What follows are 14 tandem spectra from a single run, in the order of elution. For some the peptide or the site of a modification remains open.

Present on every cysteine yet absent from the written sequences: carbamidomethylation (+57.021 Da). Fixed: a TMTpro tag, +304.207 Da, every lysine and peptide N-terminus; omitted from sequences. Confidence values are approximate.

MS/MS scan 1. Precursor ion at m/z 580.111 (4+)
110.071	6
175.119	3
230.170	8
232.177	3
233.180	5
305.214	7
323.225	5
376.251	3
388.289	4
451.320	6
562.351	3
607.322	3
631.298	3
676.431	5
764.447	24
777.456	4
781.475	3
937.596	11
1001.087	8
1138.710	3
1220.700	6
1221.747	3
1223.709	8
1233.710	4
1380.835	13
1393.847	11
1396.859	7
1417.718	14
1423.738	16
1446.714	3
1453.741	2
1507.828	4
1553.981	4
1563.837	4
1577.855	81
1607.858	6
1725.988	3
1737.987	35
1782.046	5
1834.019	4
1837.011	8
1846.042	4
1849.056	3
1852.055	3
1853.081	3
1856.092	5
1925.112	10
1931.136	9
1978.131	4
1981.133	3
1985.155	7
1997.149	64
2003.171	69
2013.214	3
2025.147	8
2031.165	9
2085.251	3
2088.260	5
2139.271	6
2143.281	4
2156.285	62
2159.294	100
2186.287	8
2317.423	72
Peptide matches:
* AKEPSKPSEK | very likely, 90%
Monoisotopic mass: 2316.4159 Da
Cleavages seen: 4 of 9
Observed mass: 2316.415 Da
Order taken from the database: K2-E3, P4-K6, P7-E9
Fragment annotation: 305.214 whole tag | 376.251 b1 | 451.320 y1 | 562.351 y2-H2O | 764.447 y4 | 937.596 b3 | 1380.835 y7 | 1553.981 b6 | 2317.423 precursor

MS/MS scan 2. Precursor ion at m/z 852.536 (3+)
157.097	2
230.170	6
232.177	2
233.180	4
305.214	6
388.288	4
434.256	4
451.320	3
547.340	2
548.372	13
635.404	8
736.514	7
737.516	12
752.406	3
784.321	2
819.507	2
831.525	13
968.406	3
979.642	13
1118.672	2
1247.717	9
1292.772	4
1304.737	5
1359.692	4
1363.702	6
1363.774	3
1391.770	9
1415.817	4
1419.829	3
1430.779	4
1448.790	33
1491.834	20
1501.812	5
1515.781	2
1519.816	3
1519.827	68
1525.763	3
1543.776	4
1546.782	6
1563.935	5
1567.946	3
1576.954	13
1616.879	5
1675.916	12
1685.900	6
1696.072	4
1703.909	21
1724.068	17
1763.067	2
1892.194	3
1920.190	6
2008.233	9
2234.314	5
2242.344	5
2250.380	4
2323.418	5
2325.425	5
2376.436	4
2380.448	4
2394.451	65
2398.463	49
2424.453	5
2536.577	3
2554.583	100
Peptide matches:
* EIKPSEKPVSPK | very likely, 90%
Monoisotopic mass: 2554.5841 Da
Cleavages seen: 8 of 11
Observed mass: 2554.586 Da
Order taken from the database: P4-E6, P8-V9
Fragment annotation: 305.214 whole tag | 434.256 b1 | 451.320 y1 | 547.340 b2 | 548.372 y2 | 635.404 y3 | 831.525 y5 | 979.642 b3 | 1292.772 b6 | 1576.954 y9 | 2008.233 b10

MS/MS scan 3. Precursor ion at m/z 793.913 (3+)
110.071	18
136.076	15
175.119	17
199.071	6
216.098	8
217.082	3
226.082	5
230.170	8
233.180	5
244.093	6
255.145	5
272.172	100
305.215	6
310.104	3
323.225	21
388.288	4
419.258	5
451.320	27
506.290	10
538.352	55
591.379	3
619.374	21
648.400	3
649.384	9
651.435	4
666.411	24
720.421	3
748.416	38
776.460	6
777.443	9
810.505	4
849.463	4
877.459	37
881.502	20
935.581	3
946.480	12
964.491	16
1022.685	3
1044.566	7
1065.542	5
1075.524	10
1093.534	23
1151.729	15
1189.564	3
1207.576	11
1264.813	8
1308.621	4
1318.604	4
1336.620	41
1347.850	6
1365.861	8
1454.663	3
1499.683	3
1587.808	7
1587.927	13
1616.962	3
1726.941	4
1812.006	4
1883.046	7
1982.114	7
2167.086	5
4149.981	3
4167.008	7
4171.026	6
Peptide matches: unknown
Observed mass: 2378.717 Da

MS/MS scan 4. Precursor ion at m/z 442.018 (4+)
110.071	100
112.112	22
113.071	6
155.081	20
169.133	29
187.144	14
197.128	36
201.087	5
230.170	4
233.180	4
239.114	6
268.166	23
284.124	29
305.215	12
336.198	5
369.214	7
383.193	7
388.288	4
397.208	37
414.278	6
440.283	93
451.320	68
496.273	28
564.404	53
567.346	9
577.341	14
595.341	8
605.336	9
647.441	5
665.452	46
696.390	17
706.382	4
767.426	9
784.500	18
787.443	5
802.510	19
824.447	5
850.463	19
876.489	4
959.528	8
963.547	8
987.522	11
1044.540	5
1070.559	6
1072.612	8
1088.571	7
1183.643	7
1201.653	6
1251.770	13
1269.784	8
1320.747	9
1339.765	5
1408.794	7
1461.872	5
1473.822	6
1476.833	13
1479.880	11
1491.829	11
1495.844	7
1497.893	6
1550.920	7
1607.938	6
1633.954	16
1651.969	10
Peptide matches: not identified
Observed mass: 1764.043 Da

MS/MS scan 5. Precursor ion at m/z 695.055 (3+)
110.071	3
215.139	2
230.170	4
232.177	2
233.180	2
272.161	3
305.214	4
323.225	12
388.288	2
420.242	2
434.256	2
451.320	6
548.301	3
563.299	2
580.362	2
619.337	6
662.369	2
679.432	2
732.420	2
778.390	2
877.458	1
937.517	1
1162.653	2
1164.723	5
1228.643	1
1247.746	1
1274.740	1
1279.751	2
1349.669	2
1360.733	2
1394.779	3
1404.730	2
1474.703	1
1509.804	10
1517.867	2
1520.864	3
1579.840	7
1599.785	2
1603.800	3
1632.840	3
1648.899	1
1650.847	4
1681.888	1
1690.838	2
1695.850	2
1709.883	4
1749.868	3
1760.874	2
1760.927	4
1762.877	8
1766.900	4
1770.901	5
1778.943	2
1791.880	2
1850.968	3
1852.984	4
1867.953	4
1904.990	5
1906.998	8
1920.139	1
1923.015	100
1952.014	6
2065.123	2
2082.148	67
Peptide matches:
* EEVQSLREEVEK | very likely, 90%
Monoisotopic mass: 2082.1454 Da
Cleavages seen: 8 of 11
Observed mass: 2082.143 Da
Order taken from the database: Q4-S5, L6-R7
Fragment annotation: 305.214 whole tag | 434.256 b1 | 451.320 y1 | 563.299 b2 | 580.362 y2 | 662.369 b3 | 679.432 y3 | 877.458 b5 | 937.517 y5 | 1404.730 b9 | 1520.864 y10 | 1632.840 b11

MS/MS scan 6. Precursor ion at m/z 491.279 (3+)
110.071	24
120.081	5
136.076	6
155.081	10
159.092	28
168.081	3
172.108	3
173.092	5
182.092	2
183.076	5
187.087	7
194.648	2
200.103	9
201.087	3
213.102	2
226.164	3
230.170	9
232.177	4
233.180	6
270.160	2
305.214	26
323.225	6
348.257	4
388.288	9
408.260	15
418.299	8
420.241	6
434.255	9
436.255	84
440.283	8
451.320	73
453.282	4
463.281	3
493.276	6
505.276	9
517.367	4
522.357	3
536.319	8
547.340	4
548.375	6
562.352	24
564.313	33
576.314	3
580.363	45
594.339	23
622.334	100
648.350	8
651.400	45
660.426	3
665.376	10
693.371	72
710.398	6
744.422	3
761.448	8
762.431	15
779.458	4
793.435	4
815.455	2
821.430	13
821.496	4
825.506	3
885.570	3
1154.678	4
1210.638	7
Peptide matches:
* MWAQAEK | near certain, 99%
Monoisotopic mass: 1470.8150 Da
Cleavages seen: 6 of 6
Observed mass: 1470.815 Da
Order taken from the database: none
Fragment annotation: 159.092 imm W | 172.108 internal-AQ-CO | 173.092 internal-AE-CO | 183.076 internal-AE-H2O | 200.103 internal-AQ | 201.087 internal-AE | 226.164 y1^2+ | 305.214 whole tag | 408.260 a1 | 436.255 b1 | 451.320 y1 | 562.352 y2-H2O | 580.363 y2 | 594.339 a2 | 622.334 b2 | 651.400 y3 | 665.376 a3 | 693.371 b3 | 761.448 y4-H2O | 762.431 y4-NH3 | 779.458 y4 | 793.435 a4 | 821.430 b4

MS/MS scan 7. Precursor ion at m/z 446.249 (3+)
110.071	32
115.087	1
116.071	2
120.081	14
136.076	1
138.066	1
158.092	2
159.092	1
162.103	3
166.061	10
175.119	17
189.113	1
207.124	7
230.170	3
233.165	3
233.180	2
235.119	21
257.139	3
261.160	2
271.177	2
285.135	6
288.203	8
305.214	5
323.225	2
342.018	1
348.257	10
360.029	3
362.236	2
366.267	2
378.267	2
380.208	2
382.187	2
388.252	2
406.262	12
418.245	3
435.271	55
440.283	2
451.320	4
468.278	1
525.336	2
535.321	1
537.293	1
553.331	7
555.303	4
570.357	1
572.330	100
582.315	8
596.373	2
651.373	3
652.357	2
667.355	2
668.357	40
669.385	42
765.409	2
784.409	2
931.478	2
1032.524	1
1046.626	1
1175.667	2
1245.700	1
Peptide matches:
* TFDPHFLR | near certain, 99%
Monoisotopic mass: 1335.7260 Da
Cleavages seen: 7 of 7
Observed mass: 1335.725 Da
Order taken from the database: none
Fragment annotation: 110.071 imm H | 120.081 imm F | 158.092 y1-NH3 | 175.119 y1 | 207.124 internal-PH-CO | 233.165 internal-FL-CO | 235.119 internal-PH | 257.139 internal-HF-CO | 261.160 internal-FL | 271.177 y2-NH3 | 285.135 internal-HF | 288.203 y2 | 305.214 whole tag | 378.267 a1 | 382.187 internal-PHF | 406.262 b1 | 418.245 y3-NH3 | 435.271 y3 | 525.336 a2 | 535.321 b2-H2O | 553.331 b2 | 555.303 y4-NH3 | 572.330 y4 | 652.357 y5-NH3 | 668.357 b3 | 669.385 y5 | 765.409 b4 | 784.409 y6 | 931.478 y7

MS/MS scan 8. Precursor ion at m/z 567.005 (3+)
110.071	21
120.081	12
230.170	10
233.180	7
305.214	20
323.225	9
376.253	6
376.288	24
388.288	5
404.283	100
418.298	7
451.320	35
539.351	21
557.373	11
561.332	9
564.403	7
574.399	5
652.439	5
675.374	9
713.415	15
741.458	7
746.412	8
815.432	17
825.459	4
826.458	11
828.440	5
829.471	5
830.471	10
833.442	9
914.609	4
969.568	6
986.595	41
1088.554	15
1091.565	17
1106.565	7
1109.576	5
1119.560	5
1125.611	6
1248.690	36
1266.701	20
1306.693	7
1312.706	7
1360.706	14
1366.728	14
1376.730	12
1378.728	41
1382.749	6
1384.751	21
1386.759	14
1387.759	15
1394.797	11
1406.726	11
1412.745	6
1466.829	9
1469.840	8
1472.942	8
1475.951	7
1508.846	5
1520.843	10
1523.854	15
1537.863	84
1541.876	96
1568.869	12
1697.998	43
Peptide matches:
* LRPSLDFDK | near certain, 99%
Monoisotopic mass: 1697.9962 Da
Cleavages seen: 5 of 8
Observed mass: 1697.993 Da
Order taken from the database: P3-L5, F7-D8
Fragment annotation: 120.081 imm F | 305.214 whole tag | 418.298 b1 | 451.320 y1 | 557.373 b2-NH3 | 561.332 precursor-NH3^3+ | 574.399 b2 | 713.415 y3 | 741.458 b4-NH3 | 828.440 y4 | 969.568 b6-NH3 | 986.595 b6 | 1125.611 y7 | 1248.690 b8

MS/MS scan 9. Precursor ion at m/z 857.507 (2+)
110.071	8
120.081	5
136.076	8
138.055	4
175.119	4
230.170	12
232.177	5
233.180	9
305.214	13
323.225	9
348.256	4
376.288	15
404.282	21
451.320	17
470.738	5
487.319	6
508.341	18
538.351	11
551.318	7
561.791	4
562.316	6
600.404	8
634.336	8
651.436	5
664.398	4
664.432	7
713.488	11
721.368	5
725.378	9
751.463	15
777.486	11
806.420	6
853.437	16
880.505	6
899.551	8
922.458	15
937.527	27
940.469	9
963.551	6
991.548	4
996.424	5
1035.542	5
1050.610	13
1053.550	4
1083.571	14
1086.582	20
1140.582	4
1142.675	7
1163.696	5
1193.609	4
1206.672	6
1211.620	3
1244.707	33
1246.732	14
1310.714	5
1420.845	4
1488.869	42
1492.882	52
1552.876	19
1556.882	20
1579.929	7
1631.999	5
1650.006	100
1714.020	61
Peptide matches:
* VM(+15.99)LLGESGVGK | near certain, 99%
Monoisotopic mass: 1712.9992 Da
Cleavages seen: 9 of 10
Observed mass: 1712.999 Da
Order taken from the database: G8-V9
Fragment annotation: 305.214 whole tag | 376.288 a1 | 404.282 b1 | 451.320 y1 | 487.319 b2-CH4SO | 508.341 y2 | 551.318 b2 | 600.404 b3-CH4SO | 664.398 b3 | 664.432 y4 | 713.488 b4-CH4SO | 751.463 y5 | 777.486 b4 | 880.505 y6 | 899.551 b6-CH4SO | 937.527 y7 | 963.551 b6 | 1050.610 y8 | 1142.675 b9-CH4SO | 1163.696 y9 | 1206.672 b9 | 1246.732 y10-CH4SO

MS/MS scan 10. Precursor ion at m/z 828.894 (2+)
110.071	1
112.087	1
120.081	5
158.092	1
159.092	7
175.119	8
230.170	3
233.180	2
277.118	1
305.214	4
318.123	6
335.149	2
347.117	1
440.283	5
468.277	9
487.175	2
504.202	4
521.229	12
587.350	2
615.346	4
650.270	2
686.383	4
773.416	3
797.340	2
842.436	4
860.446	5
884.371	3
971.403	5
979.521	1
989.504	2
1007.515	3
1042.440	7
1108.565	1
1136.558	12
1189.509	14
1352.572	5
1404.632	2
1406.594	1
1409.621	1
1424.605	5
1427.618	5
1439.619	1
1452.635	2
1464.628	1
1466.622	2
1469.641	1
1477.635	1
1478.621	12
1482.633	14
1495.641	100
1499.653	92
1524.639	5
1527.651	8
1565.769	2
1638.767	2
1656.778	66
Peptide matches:
* YFASSFEWCR | near certain, 99%
Monoisotopic mass: 1655.7727 Da
Cleavages seen: 9 of 9
Observed mass: 1655.773 Da
Order taken from the database: none
Fragment annotation: 112.087 imm R-NH3 | 120.081 imm F | 158.092 y1-NH3 | 159.092 imm W | 175.119 y1 | 305.214 whole tag | 318.123 y2-NH3 | 335.149 y2 | 440.283 a1 | 468.277 b1 | 504.202 y3-NH3 | 521.229 y3 | 587.350 a2 | 615.346 b2 | 650.270 y4 | 686.383 b3 | 773.416 b4 | 797.340 y5 | 842.436 b5-H2O | 860.446 b5 | 884.371 y6 | 971.403 y7 | 979.521 a6 | 989.504 b6-H2O | 1007.515 b6 | 1042.440 y8 | 1108.565 a7 | 1136.558 b7 | 1189.509 y9 | 1656.778 precursor

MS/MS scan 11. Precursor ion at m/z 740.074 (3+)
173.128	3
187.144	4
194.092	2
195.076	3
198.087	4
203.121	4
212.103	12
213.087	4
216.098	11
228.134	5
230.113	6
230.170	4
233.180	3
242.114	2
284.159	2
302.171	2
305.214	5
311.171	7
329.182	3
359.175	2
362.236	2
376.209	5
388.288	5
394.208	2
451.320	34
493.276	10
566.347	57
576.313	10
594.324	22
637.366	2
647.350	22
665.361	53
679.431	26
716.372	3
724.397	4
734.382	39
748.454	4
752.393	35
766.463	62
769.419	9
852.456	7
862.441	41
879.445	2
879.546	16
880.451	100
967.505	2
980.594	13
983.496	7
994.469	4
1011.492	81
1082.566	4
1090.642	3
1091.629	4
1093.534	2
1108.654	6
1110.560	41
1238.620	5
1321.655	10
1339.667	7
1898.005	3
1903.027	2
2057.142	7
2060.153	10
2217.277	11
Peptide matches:
* GMTASQMVQTLSLDK | near certain, 99%
Monoisotopic mass: 2217.1994 Da
Cleavages seen: 14 of 14
Observed mass: 2217.200 Da
Order taken from the database: none
Fragment annotation: 198.087 internal-SQ-H2O | 212.103 internal-QT-H2O | 216.098 internal-SQ | 228.134 internal-VQ | 230.113 internal-QT | 284.159 internal-TLS-H2O | 302.171 internal-TLS | 305.214 whole tag | 311.171 internal-VQT-H2O | 329.182 internal-VQT | 359.175 internal-QMV | 362.236 b1 | 451.320 y1 | 493.276 b2 | 566.347 y2 | 576.313 b3-H2O | 594.324 b3 | 637.366 a4 | 647.350 b4-H2O | 665.361 b4 | 679.431 y3 | 724.397 a5 | 734.382 b5-H2O | 748.454 y4-H2O | 752.393 b5 | 766.463 y4 | 852.456 a6 | 862.441 b6-H2O | 879.546 y5 | 880.451 b6 | 980.594 y6 | 983.496 a7 | 994.469 b7-NH3 | 1011.492 b7 | 1082.566 a8 | 1090.642 y7-H2O | 1091.629 y7-NH3 | 1093.534 b8-NH3 | 1108.654 y7 | 1110.560 b8 | 1238.620 b9 | 1321.655 b10-H2O | 1339.667 b10

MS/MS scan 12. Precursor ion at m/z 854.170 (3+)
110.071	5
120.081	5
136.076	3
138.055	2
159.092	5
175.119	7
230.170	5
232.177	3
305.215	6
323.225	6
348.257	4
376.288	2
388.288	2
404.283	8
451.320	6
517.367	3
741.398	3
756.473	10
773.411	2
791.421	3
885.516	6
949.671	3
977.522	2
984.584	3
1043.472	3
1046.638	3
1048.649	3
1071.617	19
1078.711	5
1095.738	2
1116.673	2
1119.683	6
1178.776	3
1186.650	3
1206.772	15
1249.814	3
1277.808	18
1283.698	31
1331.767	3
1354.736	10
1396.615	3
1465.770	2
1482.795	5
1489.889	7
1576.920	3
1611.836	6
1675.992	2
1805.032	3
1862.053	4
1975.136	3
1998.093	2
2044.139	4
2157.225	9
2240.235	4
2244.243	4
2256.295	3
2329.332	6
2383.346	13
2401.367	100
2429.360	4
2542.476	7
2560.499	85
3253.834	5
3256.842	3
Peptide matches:
* VLKEQAPDSVEGLLNALR | near certain, 99%
Monoisotopic mass: 2559.4881 Da
Cleavages seen: 14 of 17
Observed mass: 2559.488 Da
Order taken from the database: L14-L17
Fragment annotation: 175.119 y1 | 305.215 whole tag | 376.288 a1 | 404.283 b1 | 517.367 b2 | 756.473 y7 | 885.516 y8 | 949.671 b3 | 984.584 y9 | 1071.617 y10 | 1078.711 b4 | 1178.776 a5 | 1186.650 y11 | 1206.772 b5 | 1249.814 a6 | 1277.808 b6 | 1283.698 y12 | 1354.736 y13 | 1465.770 y14-NH3 | 1482.795 y14 | 1489.889 b8 | 1576.920 b9 | 1611.836 y15 | 1675.992 b10 | 1805.032 b11 | 1862.053 b12 | 1975.136 b13 | 2044.139 y16 | 2157.225 y17 | 2256.295 b16-NH3 | 2560.499 precursor

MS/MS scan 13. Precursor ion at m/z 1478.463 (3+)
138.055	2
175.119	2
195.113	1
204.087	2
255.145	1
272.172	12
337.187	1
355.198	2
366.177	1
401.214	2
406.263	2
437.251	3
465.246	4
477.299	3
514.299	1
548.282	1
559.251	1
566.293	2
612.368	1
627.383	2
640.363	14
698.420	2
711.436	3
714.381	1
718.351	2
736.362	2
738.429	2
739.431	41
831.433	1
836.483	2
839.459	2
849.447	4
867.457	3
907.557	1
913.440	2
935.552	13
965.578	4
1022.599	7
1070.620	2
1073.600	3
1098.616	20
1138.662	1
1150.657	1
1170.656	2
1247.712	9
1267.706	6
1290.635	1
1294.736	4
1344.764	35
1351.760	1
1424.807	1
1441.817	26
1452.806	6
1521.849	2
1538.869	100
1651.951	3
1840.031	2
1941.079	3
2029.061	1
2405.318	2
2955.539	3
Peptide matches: unknown
Observed mass: 4432.367 Da

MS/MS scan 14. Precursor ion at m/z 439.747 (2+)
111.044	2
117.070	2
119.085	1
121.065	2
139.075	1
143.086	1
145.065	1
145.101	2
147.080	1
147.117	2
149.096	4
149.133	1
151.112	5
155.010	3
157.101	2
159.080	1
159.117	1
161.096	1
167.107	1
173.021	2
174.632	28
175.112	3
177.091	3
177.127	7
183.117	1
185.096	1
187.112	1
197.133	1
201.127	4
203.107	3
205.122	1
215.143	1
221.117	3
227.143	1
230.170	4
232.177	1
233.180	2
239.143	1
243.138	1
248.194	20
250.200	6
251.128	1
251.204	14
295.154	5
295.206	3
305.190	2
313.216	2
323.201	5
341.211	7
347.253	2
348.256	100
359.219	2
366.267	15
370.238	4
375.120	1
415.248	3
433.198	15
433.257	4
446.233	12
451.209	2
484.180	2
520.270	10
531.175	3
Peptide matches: none found
Observed mass: 877.479 Da

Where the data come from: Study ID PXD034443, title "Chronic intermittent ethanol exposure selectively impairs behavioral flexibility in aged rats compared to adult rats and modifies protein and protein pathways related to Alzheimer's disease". organism=Rattus norvegicus. The sample: material: hippocampus; time: aged (70 weeks old at start); tmt mix: ethanol gavage and water gavage rats; fraction: 11. Digestion enzyme: trypsin. Instrument of acquisition: Q Exactive HF.